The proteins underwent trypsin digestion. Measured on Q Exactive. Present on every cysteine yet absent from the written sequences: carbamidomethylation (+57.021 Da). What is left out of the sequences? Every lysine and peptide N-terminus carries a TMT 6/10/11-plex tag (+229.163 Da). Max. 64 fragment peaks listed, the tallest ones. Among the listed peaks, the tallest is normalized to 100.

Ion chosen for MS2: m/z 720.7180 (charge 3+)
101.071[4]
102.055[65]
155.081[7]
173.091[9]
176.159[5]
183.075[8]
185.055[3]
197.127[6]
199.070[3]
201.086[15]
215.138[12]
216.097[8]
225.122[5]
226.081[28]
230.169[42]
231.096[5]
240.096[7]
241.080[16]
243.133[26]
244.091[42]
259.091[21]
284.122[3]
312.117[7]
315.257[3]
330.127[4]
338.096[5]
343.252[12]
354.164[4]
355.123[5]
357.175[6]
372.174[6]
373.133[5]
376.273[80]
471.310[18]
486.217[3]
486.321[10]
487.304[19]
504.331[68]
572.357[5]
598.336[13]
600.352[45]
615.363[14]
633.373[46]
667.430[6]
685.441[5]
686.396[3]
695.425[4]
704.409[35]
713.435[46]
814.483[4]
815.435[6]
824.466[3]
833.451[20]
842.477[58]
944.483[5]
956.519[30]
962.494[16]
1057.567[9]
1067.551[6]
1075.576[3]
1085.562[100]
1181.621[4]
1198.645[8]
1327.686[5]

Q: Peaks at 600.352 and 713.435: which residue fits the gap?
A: Delta = 113.083; match: leucine or isoleucine (L/I) (residue mass 113.084).

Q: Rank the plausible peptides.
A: LQELENELEEAEQK
ID confidence: 99%

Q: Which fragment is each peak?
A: {"1085.56": "b7", "376.27": "y1", "504.33": "y2", "102.06": "imm(E)", "842.48": "b5", "713.44": "b4", "633.37": "y3", "600.35": "b3", "244.09": "int EN", "230.17": "tag ion", "704.41": "y4", "956.52": "b6", "226.08": "int EN-H2O", "243.13": "int EL", "259.09": "int EE", "833.45": "y5", "487.30": "y2-NH3", "471.31": "b2", "241.08": "int EE-H2O", "962.49": "y6", "201.09": "int EA", "615.36": "y3-H2O", "215.14": "int EL-CO", "343.25": "b1", "486.32": "y2-H2O", "173.09": "int EA-CO", "1057.57": "y7-H2O", "1198.65": "b8", "183.08": "int EA-H2O", "216.10": "int EN-CO", "312.12": "int EEA-H2O", "1067.55": "b7-H2O", "372.17": "int ELE", "815.44": "y5-H2O", "357.18": "int LEN", "355.12": "int ENE-H2O", "225.12": "int EL-H2O", "944.48": "y6-H2O", "373.13": "int ENE", "572.36": "a3", "231.10": "int EE-CO", "1327.69": "b9", "685.44": "a4", "814.48": "a5", "354.16": "int ELE-H2O", "330.13": "int EEA", "1181.62": "b8-NH3", "695.43": "b4-H2O", "101.07": "imm(Q)", "315.26": "a1", "824.47": "b5-H2O", "1075.58": "y7", "486.22": "int ELEN", "686.40": "y4-H2O"}

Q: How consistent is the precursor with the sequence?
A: A theoretical m/z of 720.7194 puts the error at -1.9 ppm.

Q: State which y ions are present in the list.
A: y1, y2, y3, y4, y5, y6 and y7.

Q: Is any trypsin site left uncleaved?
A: Count: 0.

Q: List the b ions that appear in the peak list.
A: b1, b2, b3, b4, b5, b6, b7, b8 and b9.